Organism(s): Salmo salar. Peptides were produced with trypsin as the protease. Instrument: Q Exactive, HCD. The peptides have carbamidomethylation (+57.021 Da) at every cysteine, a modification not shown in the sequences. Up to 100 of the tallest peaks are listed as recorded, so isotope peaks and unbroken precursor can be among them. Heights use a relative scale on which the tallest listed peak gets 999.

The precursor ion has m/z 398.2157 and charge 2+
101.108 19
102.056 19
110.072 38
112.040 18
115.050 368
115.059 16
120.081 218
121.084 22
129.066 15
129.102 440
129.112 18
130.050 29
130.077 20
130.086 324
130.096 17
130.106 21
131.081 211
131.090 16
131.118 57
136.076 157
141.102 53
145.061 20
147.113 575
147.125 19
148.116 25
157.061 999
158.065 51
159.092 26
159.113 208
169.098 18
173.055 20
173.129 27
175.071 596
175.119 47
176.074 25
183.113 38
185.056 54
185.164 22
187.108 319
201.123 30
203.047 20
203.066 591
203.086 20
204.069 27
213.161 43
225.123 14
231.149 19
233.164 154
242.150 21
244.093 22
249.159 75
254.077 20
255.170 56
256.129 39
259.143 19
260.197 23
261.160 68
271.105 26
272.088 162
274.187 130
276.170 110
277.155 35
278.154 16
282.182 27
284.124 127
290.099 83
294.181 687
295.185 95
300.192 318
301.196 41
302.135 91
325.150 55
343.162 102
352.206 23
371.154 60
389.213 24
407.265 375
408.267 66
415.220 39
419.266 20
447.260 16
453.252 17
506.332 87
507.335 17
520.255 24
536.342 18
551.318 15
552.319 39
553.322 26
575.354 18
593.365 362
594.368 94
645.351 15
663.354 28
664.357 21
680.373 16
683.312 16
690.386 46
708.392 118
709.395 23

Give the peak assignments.
147.11 = y1 +K, 294.18 = y2 +F, 407.27 = y3 +L, 506.33 = y4 +V, 593.37 = y5 +S, 708.39 = y6 +D, 203.07 = b2 +SD, 290.10 = b3 +S, 129.10 = y1-H2O, 130.09 = y1-NH3, 276.17 = y2-H2O, 277.16 = y2-NH3, 575.35 = y5-H2O, 690.39 = y6-H2O, 185.06 = b2-H2O, 272.09 = b3-H2O, 371.15 = b4-H2O, 175.07 = a2, 389.21 = precursor-H2O(2+), 159.11 = int. SV-CO, 169.10 = int. SV-H2O, 185.16 = int. VL-CO, 187.11 = int. SV, 213.16 = int. VL, 233.16 = int. LF-CO, 261.16 = int. LF, 282.18 = int. SVL-H2O, 284.12 = int. DSV-H2O, 300.19 = int. SVL, 302.14 = int. DSV, 415.22 = int. DSVL, 447.26 = int. SVLF, 101.11 = K immonium, 120.08 = F immonium, 121.08 = F immonium isotope, 148.12 = y1 isotope, 176.07 = a2 isotope, 204.07 = b2 isotope, 295.19 = y2 isotope, 301.20 = int. SVL isotope, 408.27 = y3 isotope, 507.34 = y4 isotope, 594.37 = y5 isotope, 709.40 = y6 isotope

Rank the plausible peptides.
SDSVLFK
Chance of being right: 99%

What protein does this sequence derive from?
Complement C1q-like protein 2 (LOC106566219, A0A1S3LFG7), residues 129 to 135.